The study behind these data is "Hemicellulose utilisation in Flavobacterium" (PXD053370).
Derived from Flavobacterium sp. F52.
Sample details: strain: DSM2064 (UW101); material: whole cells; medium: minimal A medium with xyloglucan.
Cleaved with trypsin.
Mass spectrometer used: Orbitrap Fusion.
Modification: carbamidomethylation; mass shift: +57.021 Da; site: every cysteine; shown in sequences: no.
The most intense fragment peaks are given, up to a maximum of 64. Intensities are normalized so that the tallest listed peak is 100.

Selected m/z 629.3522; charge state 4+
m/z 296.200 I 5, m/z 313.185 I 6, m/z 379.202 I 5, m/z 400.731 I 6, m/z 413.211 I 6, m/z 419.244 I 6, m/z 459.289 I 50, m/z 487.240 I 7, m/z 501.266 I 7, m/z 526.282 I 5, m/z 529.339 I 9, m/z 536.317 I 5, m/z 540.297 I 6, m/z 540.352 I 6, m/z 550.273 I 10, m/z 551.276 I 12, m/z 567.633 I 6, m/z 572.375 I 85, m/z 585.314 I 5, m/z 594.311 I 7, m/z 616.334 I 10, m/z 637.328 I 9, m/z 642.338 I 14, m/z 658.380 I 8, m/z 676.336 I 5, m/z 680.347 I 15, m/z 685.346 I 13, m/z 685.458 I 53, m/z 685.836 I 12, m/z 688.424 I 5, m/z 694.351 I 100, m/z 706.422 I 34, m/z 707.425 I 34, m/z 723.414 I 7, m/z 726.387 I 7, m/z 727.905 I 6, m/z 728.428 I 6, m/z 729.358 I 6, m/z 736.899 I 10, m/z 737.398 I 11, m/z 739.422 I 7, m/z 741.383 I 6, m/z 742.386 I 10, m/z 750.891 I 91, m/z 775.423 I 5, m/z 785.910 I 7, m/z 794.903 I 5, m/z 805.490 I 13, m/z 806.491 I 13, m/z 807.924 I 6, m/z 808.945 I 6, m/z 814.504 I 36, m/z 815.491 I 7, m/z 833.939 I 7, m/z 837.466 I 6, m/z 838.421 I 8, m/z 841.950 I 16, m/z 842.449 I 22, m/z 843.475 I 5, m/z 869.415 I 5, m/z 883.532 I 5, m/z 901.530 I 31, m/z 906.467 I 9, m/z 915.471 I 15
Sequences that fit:
1. NQGLHPKPIDSAELLSEIIAQIK	0.99
Formula: C112H188N30O35
Monoisotopic mass: 2513.3853 Da
Mass error: -2.2 ppm
Backbone bonds with an ion: 11 of 22
Precursor neutral mass: 2513.380 Da
Residues whose order the peaks leave open: N1-L4, P6-K7, P8-S11, A12-E13, A20-K23
Peak labels:
313.185: internal IAQ
379.202: b7-H2O^2+
413.211: b4
459.289: y4
550.273: b5
567.633: b16^3+
572.375: y5
585.314: b11-H2O^2+
594.311: b11^2+
685.346: b13-H2O^2+
685.458: y6
685.836: b13-NH3^2+
694.351: b13^2+
742.386: b14-NH3^2+
750.891: b14^2+
775.423: b7
814.504: y7
841.950: b16-H2O^2+
842.449: b16-NH3^2+
883.532: y8-H2O
901.530: y8
906.467: b17-H2O^2+
915.471: b17^2+